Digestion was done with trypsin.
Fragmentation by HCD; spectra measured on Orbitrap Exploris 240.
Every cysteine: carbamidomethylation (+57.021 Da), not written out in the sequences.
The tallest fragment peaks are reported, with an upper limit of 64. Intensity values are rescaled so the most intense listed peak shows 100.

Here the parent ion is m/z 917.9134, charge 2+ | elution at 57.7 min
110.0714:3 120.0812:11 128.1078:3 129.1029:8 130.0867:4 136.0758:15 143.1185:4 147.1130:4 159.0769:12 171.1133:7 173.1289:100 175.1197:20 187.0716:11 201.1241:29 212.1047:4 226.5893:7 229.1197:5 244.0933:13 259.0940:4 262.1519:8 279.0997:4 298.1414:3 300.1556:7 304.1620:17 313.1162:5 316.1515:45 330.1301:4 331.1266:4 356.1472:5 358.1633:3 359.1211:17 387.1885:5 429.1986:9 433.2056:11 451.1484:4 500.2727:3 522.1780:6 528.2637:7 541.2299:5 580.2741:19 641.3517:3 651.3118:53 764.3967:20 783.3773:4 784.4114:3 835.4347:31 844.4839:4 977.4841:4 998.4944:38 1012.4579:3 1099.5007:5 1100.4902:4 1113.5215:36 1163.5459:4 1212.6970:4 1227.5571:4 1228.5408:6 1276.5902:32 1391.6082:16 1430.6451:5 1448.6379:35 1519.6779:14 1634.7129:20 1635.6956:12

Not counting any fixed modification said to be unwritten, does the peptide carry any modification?
Yes, this peptide has deamidation on Q14.

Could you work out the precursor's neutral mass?
The expression (m/z − 1.00728) × 2 evaluates to 1833.812 Da.

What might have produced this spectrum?
SIDAGDYDYAIAFQ(deam)ER [very strong, 99%]

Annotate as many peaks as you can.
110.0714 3 unknown
120.0812 11 immonium F
128.1078 3 unknown
129.1029 8 unknown
130.0867 4 unknown
136.0758 15 immonium Y
143.1185 4 unknown
147.1130 4 unknown
159.0769 12 int. DA-CO
171.1133 7 unknown
173.1289 100 a2
175.1197 20 y1
187.0716 11 int. DA
201.1241 29 b2
212.1047 4 unknown
226.5893 7 unknown
229.1197 5 int. ID
244.0933 13 int. DAG
259.0940 4 int. Q(deam)E
262.1519 8 unknown
279.0997 4 int. DY
298.1414 3 b3-H2O
300.1556 7 int. IDA
304.1620 17 y2
313.1162 5 unknown
316.1515 45 b3
330.1301 4 unknown
331.1266 4 unknown
356.1472 5 unknown
358.1633 3 unknown
359.1211 17 int. DAGD
387.1885 5 b4
429.1986 9 unknown
433.2056 11 y3
451.1484 4 int. GDYD
500.2727 3 unknown
522.1780 6 unknown
528.2637 7 unknown
541.2299 5 b6-H2O
580.2741 19 y4
641.3517 3 unknown
651.3118 53 y5
764.3967 20 y6
783.3773 4 unknown
784.4114 3 unknown
835.4347 31 y7
844.4839 4 unknown
977.4841 4 unknown
998.4944 38 y8
1012.4579 3 unknown
1099.5007 5 unknown
1100.4902 4 unknown
1113.5215 36 y9
1163.5459 4 unknown
1212.6970 4 unknown
1227.5571 4 unknown
1228.5408 6 unknown
1276.5902 32 y10
1391.6082 16 y11
1430.6451 5 unknown
1448.6379 35 y12
1519.6779 14 y13
1634.7129 20 y14
1635.6956 12 unknown